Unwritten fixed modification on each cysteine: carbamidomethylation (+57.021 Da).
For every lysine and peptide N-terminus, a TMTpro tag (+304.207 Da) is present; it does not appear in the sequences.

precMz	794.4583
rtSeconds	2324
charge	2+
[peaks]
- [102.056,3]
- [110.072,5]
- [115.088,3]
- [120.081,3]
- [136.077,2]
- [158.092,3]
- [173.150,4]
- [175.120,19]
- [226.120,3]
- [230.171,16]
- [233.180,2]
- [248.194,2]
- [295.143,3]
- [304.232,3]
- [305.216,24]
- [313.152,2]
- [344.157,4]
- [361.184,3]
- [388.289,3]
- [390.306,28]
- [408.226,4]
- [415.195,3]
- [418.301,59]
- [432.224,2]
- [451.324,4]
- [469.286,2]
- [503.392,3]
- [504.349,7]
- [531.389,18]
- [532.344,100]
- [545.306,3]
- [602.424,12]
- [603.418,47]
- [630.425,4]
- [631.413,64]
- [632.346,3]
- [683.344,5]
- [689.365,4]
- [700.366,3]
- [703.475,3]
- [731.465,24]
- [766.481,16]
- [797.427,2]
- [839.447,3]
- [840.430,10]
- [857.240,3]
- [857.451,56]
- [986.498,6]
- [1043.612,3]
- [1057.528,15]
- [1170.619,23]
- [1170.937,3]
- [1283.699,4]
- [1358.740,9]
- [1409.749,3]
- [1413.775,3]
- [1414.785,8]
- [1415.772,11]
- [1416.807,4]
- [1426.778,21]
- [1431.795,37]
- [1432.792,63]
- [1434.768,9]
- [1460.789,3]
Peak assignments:
mz,ion
175.120,y1
361.184,y3
432.224,y4
545.306,y5
632.346,y6
689.365,y7
857.451,y9
986.498,y10
1057.528,y11
1170.619,y12
418.301,b1
531.389,b2
602.424,b3
731.465,b4
1043.612,b8
1413.775,b12
158.092,y1-NH3
344.157,y3-NH3
415.195,y4-NH3
839.447,y9-H2O
840.430,y9-NH3
390.306,a1
503.392,a2
703.475,a4
226.120,int(PAG)
313.152,int(PAGS)
102.056,imm(E)
305.216,intact tag
Putative peptide: LLAEPAGSLAGER (confidence 0.99)
PTMs: only the fixed ones
Formula: C63[13C]7H119N17[15N]2O22
Backbone bonds with an ion: 10 of 12
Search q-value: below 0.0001
Observed mass: 1586.902 Da

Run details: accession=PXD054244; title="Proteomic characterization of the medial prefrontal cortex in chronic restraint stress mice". Species: Mus musculus. Digested with trypsin. Instrument used: Orbitrap Fusion Lumos.